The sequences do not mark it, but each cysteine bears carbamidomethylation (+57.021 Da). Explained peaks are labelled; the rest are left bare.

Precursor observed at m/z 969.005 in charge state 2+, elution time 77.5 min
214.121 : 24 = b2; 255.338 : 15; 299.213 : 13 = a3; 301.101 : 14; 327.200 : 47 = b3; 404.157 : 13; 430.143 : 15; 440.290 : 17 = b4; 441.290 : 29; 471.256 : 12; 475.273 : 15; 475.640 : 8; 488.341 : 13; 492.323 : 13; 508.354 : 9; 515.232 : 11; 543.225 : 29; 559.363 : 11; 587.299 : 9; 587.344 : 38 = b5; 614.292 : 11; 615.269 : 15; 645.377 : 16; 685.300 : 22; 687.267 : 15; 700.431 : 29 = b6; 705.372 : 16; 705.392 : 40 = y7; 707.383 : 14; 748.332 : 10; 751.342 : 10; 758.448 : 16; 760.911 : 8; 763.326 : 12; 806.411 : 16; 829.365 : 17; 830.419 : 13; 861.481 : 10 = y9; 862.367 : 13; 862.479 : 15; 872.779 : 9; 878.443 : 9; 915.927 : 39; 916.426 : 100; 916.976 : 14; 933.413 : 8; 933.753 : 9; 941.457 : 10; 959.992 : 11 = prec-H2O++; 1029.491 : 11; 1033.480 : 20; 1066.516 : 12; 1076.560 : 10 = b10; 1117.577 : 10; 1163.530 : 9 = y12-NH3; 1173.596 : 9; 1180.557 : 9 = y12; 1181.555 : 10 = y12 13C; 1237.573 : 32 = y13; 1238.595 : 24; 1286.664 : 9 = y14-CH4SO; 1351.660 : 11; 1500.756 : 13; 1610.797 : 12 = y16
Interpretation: NVILFLGDGM[Oxidation]GVSTVTAAR, probability 0.90
Formula: C84H141N23O27S; Monoisotopic mass: 1936.0088 Da; Bond coverage: 8 of 18; Measured neutral mass: 1935.995 Da; Order not fixed by the main ion series: N1-V2, D8-M10, G11-V12, S13-R19

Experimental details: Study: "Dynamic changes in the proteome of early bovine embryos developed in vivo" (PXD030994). The sample comes from Bos taurus. Digestion: trypsin. Instrument used: timsTOF Pro.